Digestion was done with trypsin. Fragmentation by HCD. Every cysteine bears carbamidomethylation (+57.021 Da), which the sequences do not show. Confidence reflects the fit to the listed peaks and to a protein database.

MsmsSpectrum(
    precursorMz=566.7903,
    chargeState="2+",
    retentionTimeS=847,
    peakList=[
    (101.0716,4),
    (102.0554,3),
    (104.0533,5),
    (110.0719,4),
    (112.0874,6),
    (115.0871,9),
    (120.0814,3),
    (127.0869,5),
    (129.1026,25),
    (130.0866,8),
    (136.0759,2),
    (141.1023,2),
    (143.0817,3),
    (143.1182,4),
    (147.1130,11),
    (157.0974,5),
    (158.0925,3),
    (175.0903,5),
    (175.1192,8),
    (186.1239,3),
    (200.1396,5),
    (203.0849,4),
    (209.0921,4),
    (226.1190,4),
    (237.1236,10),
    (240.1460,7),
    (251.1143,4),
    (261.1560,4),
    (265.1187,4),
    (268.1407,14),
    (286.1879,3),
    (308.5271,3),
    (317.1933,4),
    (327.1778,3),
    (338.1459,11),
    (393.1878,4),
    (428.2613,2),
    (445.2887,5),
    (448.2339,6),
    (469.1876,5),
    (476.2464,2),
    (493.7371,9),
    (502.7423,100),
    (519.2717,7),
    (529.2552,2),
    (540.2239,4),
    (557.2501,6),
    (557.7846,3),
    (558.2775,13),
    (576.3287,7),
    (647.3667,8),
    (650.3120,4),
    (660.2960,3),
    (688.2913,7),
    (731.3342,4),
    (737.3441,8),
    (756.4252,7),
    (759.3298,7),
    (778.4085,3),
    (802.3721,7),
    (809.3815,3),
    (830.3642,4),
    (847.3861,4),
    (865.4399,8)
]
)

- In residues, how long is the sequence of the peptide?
  Residues: 10.

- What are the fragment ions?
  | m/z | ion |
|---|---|
| 147.1130 | y1 |
| 445.2887 | y4 |
| 576.3287 | y5 |
| 647.3667 | y6 |
| 778.4085 | y7 |
| 865.4399 | y8 |
| 268.1407 | b2 |
| 557.2501 | b5 |
| 688.2913 | b6 |
| 759.3298 | b7 |
| 830.3642 | b8 |
| 493.7371 | b9^2+ |
| 129.1026 | y1-18 |
| 130.0866 | y1-17 |
| 286.1879 | y2-17 |
| 428.2613 | y4-17 |
| 251.1143 | b2-17 |
| 338.1459 | b3-17 |
| 469.1876 | b4-17 |
| 540.2239 | b5-17 |
| 240.1460 | a2 |
| 327.1778 | a3 |
| 529.2552 | a5 |
| 660.2960 | a6 |
| 731.3342 | a7 |
| 802.3721 | a8 |
| 557.7846 | precursor-18^2+ |
| 558.2775 | precursor-17^2+ |
| 101.0716 | immonium Q |
| 104.0533 | immonium M |
| 112.0874 | immonium R-17 |

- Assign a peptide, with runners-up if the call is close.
  (-17.03)-QRSMAMAARK (confidence 0.99)

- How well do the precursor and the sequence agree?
  Calculated m/z: 566.7893; error: +1.7 ppm.

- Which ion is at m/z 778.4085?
  m/z 778.4085 represents y7, namely the last 7 residues (MAMAARK), charge 1+.